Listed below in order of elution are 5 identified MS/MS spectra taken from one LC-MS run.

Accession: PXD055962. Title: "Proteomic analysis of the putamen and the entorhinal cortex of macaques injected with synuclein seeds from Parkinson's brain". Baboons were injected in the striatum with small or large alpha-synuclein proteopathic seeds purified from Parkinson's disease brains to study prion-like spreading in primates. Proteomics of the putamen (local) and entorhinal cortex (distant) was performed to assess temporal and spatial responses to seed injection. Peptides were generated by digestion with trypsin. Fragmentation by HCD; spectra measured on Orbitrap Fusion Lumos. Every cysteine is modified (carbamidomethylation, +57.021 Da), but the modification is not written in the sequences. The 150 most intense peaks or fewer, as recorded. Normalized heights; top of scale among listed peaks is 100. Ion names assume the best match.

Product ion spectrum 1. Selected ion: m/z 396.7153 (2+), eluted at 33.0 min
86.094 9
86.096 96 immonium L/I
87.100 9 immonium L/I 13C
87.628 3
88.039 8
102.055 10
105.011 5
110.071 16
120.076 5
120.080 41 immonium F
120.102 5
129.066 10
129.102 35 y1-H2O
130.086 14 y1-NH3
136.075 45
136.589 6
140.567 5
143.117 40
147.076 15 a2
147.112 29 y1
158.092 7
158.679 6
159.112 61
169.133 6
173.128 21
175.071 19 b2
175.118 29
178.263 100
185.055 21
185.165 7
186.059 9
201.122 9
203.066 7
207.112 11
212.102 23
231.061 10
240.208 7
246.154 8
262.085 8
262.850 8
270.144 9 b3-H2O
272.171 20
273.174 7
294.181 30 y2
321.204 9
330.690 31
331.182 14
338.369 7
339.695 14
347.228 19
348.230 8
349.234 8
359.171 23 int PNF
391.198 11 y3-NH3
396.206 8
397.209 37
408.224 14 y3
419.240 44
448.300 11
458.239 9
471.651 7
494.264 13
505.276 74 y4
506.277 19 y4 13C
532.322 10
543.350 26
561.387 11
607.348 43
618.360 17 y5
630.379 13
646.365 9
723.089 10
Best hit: SSLPNFK
Estimated confidence: 0.99
Other candidates: -
Monoisotopic mass: 791.4178 Da
Neutral mass: 791.416 Da

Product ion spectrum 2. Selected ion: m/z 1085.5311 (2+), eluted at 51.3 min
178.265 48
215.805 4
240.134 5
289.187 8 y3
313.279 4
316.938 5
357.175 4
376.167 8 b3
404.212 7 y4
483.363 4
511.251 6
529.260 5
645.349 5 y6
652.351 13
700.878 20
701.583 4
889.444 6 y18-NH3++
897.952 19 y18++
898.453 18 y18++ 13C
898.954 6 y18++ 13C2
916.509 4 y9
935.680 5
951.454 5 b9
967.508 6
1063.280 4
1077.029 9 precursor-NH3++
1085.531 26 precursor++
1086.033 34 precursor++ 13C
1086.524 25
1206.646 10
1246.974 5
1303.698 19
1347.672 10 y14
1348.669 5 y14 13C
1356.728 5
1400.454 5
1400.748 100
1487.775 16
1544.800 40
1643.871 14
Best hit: MPFPVNHGASSEGTLLQDAAK
Estimated confidence: 0.90
Other candidates: -
Monoisotopic mass: 2169.0525 Da
Protein: Ubiquitin carboxyl-terminal hydrolase (UCHL1, A0A096MWM7)
Neutral mass: 2169.048 Da

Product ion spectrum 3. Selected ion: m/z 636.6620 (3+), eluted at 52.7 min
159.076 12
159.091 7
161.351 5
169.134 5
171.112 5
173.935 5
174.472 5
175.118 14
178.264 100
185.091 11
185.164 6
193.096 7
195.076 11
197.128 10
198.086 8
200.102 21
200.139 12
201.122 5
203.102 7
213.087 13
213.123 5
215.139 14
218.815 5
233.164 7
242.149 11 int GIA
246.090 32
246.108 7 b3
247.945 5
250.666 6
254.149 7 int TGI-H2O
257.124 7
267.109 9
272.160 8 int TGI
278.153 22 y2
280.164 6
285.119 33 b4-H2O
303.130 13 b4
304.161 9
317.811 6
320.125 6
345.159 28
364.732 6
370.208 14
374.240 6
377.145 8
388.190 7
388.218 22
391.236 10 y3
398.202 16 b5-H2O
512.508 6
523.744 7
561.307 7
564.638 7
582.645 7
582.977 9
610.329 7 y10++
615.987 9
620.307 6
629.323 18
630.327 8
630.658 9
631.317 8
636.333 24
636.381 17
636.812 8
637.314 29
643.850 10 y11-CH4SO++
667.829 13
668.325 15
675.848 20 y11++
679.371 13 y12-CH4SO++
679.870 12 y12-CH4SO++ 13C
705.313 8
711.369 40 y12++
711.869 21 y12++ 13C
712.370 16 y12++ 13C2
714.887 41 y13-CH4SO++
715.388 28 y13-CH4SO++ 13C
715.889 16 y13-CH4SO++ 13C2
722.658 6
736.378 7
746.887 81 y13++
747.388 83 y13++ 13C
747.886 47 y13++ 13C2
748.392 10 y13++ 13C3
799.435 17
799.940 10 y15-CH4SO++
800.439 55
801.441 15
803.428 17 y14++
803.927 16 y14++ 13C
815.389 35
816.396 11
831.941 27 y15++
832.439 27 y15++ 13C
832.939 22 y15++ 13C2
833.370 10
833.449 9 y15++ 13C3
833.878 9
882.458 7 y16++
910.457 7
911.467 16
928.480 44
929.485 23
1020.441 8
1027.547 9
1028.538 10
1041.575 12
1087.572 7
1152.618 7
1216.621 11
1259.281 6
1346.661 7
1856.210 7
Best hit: SGTGIAAMSVM[Oxidation]RPELIMK
Estimated confidence: 0.90
Other candidates: SGTGIAAM[Oxidation]SVMRPELIMK, 0.10
Monoisotopic mass: 1906.9679 Da
Protein: V-type proton ATPase proteolipid subunit (ATP6V0C, A0A096NL63)
Neutral mass: 1906.964 Da

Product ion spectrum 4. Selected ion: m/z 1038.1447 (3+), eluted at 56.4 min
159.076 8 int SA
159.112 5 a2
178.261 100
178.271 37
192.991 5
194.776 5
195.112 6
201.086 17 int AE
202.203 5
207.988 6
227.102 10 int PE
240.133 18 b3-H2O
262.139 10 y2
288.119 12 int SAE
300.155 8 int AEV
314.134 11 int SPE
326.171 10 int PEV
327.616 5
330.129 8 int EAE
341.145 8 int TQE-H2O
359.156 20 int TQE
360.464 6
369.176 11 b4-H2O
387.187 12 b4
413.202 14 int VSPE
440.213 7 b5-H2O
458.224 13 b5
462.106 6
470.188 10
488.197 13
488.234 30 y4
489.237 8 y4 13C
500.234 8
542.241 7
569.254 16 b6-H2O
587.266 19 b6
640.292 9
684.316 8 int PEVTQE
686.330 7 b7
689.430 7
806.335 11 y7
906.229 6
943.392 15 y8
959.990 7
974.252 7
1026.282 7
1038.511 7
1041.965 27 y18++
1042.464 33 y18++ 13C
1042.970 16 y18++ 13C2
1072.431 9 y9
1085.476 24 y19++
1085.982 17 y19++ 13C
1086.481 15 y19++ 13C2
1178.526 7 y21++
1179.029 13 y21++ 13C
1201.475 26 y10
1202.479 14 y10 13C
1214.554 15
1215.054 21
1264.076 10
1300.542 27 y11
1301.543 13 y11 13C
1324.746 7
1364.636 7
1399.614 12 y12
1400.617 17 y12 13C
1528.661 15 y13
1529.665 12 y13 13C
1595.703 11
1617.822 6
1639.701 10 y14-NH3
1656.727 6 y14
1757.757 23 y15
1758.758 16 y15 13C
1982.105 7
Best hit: VSAEAEVASVSPEVTQEVVEEHCASPEDK
Estimated confidence: 0.99
Other candidates: -
Monoisotopic mass: 3111.4190 Da
Protein: Microtubule associated protein 1B (MAP1B, A0A096NBM8)
Neutral mass: 3111.412 Da

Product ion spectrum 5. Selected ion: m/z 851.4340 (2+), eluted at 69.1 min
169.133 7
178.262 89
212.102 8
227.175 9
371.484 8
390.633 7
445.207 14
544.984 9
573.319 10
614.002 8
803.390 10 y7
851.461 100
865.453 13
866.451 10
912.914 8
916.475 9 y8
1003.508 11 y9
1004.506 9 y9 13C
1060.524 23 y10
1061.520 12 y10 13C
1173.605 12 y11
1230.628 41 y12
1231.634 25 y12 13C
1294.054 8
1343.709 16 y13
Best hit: ESAALGLGSLLEEEGAR
Estimated confidence: 0.90
Other candidates: -
Monoisotopic mass: 1700.8581 Da
Protein: Tankyrase 1 binding protein 1 (TNKS1BP1, A0A096N4Z2)
Neutral mass: 1700.853 Da